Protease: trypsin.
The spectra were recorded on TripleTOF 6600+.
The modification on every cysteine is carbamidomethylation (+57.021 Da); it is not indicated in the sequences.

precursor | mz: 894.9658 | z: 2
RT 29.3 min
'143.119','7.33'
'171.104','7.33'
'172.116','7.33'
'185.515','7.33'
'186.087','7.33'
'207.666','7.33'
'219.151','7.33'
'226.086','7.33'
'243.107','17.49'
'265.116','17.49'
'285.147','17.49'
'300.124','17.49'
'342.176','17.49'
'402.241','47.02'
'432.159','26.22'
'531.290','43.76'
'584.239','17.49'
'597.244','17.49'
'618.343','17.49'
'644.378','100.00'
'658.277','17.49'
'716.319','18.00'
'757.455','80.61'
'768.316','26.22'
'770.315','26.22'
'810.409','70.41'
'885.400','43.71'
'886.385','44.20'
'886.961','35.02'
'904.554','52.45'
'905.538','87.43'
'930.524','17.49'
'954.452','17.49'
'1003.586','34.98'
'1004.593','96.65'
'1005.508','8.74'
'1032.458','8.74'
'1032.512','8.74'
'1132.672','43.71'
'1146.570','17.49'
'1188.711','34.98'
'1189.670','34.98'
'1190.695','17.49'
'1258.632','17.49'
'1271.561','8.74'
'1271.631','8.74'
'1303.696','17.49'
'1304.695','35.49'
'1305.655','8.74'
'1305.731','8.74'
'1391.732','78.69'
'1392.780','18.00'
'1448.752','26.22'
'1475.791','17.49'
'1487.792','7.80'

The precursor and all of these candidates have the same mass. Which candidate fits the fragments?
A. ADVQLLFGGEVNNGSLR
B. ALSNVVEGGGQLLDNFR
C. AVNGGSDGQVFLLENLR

Chosen: C (AVNGGSDGQVFLLENLR). Per candidate, the matched b and y ions number 0 for A, 0 for B and 11 for C.

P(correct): 99%
What each peak is: 402.24: y_3, 531.29: y_4, 644.38: y_5, 757.46: y_6, 1003.59: y_8, 1303.70: y_11, 342.18: b_4, 658.28: b_8, 885.40: b_10, 1032.46: b_11, 1258.63: b_13, 584.24: b_7-NH3, 768.32: b_9-H2O, 143.12: a_2